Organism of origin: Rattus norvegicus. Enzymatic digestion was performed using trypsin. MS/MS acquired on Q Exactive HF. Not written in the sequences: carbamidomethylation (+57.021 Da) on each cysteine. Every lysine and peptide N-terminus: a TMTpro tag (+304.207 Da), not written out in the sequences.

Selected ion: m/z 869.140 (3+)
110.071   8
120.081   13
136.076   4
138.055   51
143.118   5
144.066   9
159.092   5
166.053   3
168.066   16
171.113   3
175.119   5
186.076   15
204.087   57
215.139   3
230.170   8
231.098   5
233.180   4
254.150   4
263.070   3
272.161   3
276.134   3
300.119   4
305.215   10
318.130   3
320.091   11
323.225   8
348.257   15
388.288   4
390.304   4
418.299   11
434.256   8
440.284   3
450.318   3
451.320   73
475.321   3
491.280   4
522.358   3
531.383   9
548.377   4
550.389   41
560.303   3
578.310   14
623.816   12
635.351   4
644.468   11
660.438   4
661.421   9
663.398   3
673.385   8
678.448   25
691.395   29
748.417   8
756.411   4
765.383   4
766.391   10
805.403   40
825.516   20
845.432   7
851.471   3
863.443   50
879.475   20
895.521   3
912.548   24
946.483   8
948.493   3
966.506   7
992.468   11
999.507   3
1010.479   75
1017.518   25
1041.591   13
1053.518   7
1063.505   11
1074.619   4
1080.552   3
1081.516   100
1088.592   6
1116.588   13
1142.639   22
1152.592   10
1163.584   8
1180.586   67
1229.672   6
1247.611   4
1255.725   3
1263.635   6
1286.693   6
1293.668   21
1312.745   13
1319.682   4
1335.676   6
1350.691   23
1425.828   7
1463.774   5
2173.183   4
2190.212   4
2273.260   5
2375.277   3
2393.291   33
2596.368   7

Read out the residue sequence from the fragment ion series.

The precursor at m/z 869.140, charge 3+, has a neutral mass of 2604.398 Da.

Reading the y ions from the C-terminus, with water plus a proton (19.018) as the start:
y1 451.320: +432.302 = K(+304.21)
y2 550.389: +99.069 = V
y3 678.448: +128.059 = Q
y4 825.516: +147.068 = F
y5 912.548: +87.032 = S
y6 1041.591: +129.043 = E
y7 1142.639: +101.048 = T
y8 1255.725: +113.086 = L/I
y9 1312.745: +57.020 = G
y10 1425.828: +113.083 = L/I
The whole peptide (MH+) lies 1179.58 above the last y ion, matching an unresolved gap

The b series goes from the N-terminus, and its starting value is a proton (1.007):
b1 434.256: +433.249 = E with the terminal +304.21
b2 491.280: +57.024 = G
b3 578.310: +87.030 = S
b4 691.395: +113.085 = L/I
b5 748.417: +57.022 = G
b6 863.443: +115.026 = D
b7 1010.479: +147.036 = M(+15.99)
b8 1081.516: +71.037 = A
b9 1180.586: +99.070 = V
b10 1293.668: +113.082 = L/I
b11 1350.691: +57.023 = G
b12 1463.774: +113.083 = L/I

Peptide matched to the spectrum: EGSIGDM[Oxidation]AVLGITESFQVK, computed mass 2604.397 Da. The mass differences alone cannot distinguish L from I.

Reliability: 0.99
Peak annotations:
Imm-F: 120.081
int. IG-CO: 143.118
int. IG: 171.113
int. IT: 215.139
int. TE: 231.098
int. GIT-H2O: 254.150
int. DM[Oxidation]: 263.070
int. GIT: 272.161
int. FQ: 276.134
int. TES-H2O: 300.119
tag ion: 305.215
int. TES: 318.130
int. GDM[Oxidation]: 320.091
b1: 434.256
y1: 451.320
b2: 491.280
y2: 550.389
b3-H2O: 560.303
b3: 578.310
y3-H2O: 660.438
y3-NH3: 661.421
a4: 663.398
b4-H2O: 673.385
y3: 678.448
b4: 691.395
b5: 748.417
y4: 825.516
b6-H2O: 845.432
b6: 863.443
y5-NH3: 895.521
y5: 912.548
b7-CH4SO: 946.483
b7-H2O: 992.468
b7: 1010.479
b8-CH4SO: 1017.518
y6: 1041.591
a8: 1053.518
b8-H2O: 1063.505
b8: 1081.516
b9-CH4SO: 1116.588
y7: 1142.639
a9: 1152.592
b9: 1180.586
b10-CH4SO: 1229.672
y8: 1255.725
b11-CH4SO: 1286.693
b10: 1293.668
y9: 1312.745
b11: 1350.691
y10: 1425.828
b12: 1463.774